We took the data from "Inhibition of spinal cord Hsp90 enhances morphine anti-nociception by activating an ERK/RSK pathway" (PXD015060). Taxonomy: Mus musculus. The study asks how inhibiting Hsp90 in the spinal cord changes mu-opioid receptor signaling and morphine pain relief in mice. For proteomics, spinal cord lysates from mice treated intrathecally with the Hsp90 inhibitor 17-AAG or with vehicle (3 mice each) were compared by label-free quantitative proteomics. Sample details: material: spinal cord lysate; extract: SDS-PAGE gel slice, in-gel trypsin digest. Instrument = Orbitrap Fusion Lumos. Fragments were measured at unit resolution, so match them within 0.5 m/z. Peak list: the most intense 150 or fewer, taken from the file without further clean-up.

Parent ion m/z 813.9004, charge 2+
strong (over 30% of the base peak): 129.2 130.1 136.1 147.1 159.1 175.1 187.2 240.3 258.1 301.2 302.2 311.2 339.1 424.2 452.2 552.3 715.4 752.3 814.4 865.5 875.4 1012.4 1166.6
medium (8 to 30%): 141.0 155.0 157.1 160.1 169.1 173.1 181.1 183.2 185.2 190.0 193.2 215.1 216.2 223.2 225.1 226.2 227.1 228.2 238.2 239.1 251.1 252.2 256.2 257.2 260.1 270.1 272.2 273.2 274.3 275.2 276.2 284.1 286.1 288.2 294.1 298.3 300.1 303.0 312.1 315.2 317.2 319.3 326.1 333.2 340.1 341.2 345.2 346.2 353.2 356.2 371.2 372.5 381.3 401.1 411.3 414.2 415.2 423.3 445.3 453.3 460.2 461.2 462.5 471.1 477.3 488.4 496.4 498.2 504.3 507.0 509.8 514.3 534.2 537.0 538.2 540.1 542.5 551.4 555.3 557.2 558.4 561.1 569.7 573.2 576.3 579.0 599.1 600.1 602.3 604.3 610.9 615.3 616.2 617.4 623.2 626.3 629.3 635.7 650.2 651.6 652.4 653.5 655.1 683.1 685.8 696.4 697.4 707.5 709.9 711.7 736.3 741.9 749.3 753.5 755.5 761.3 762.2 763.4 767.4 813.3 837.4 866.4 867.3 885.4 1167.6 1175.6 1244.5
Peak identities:
147.1,y1 +K
275.2,y2 +Q
461.2,y3 +W
576.3,y4 +D
875.4,y7 +LGE
1012.4,y8 +H
1175.6,y9 +Y
339.1,b3 +(-17.03)-QNI
452.2,b4 +L
615.3,b5 +Y
752.3,b6 +H
865.5,b7 +L
1166.6,b10 +GED
258.1,y2-NH3
311.2,a3
136.1,immonium Y
159.1,immonium W
453.3,b4 iso1
753.5,b6 iso1
866.4,b7 iso1
1167.6,b10 iso1
Call: (-17.03)-QNILYHLGEDWQK (99%)
Modified residues: cyclisation to pyroglutamate on the N-terminus
Elemental formula: C75H107N19O22
Calculated mass: 1625.7838 Da
Mass error: +1.5 ppm
Cleavages seen: 9 of 12
Organism: Mus musculus
Measured neutral mass: 1625.786 Da